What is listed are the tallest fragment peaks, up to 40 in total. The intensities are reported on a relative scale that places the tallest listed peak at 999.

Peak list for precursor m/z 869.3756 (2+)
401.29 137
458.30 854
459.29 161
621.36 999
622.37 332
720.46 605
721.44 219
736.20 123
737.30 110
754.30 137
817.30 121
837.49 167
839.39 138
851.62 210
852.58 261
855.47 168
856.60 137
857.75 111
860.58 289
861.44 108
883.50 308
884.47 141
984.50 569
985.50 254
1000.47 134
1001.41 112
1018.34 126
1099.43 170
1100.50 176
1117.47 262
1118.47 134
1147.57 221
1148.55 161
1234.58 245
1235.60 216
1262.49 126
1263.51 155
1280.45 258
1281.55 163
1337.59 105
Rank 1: MENESYTYVYGPER
Certainty: 0.99
PTMs: none
Elemental formula: C76H108N18O27S
Calculated mass: 1736.7352 Da
Precursor error: +0.8 ppm
Matched intensity: 83%
Bonds covered: 8 of 13
Observed mass: 1736.737 Da
Peaks accounted for:
401.29 137 y3
458.30 854 y4
459.29 161 y4 M+1
621.36 999 y5
622.37 332 y5 M+1
720.46 605 y6
721.44 219 y6 M+1
736.20 123 ?
737.30 110 ?
754.30 137 b6
817.30 121 ?
837.49 167 ?
839.39 138 ?
851.62 210 ?
852.58 261 ?
855.47 168 b7
856.60 137 ?
857.75 111 ?
860.58 289 precursor-H2O 2+
861.44 108 ?
883.50 308 y7
884.47 141 y7 M+1
984.50 569 y8
985.50 254 y8 M+1
1000.47 134 b8-H2O
1001.41 112 ?
1018.34 126 b8
1099.43 170 b9-H2O
1100.50 176 b9-NH3
1117.47 262 b9
1118.47 134 b9 M+1
1147.57 221 y9
1148.55 161 y9 M+1
1234.58 245 y10
1235.60 216 y10 M+1
1262.49 126 b10-H2O
1263.51 155 b10-NH3
1280.45 258 b10
1281.55 163 b10 M+1
1337.59 105 b11

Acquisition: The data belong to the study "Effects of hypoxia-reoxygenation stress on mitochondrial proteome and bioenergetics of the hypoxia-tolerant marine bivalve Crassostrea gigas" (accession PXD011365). Sampled organism(s): Magallana gigas. Experimental condition: material: gill mitochondria; extract: phosphoprotein-enriched mitochondrial proteins. Enzyme: trypsin. Low-resolution MS/MS; allow 0.5 m/z on fragment masses.